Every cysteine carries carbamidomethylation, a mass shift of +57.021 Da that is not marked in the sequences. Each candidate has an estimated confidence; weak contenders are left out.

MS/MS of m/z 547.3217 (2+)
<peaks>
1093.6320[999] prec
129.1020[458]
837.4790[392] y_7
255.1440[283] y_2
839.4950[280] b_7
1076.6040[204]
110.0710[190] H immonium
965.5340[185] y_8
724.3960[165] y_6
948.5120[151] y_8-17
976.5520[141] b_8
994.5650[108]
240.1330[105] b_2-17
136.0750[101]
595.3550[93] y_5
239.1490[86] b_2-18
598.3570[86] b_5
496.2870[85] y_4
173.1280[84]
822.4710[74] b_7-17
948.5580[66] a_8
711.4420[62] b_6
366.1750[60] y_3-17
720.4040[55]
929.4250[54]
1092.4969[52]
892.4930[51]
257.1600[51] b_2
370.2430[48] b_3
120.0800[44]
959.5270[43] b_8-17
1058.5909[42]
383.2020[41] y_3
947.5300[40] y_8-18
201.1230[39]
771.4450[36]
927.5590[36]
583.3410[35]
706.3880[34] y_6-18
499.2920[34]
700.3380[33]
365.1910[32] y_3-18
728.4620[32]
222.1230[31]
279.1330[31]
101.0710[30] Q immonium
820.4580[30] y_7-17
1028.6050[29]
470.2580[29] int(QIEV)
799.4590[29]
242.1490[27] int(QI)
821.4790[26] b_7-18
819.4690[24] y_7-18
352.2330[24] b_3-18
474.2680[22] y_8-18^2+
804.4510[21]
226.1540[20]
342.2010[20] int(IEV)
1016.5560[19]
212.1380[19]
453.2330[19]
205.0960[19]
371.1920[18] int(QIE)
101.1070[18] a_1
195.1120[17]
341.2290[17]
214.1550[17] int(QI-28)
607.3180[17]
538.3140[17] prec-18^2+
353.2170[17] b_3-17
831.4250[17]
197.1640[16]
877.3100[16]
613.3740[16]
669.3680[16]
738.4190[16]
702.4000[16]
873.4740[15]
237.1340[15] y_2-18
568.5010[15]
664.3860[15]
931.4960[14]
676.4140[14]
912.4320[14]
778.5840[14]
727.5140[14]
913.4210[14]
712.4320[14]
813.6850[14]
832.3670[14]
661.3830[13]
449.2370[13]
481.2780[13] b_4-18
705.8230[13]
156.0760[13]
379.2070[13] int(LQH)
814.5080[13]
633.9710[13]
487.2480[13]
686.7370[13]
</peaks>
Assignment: KQIEVLQHV (prob. 99%)
Mods: none
Molecular formula: C49H84N14O14
Mass error: -0.3 ppm
Explained intensity: 66%
Bond coverage: 8 of 8
Neutral mass: 1092.629 Da

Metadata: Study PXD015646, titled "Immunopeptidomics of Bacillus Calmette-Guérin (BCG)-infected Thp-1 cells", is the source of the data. No digest: the peptides were measured without adding a protease. MS instrument: Orbitrap Fusion Lumos.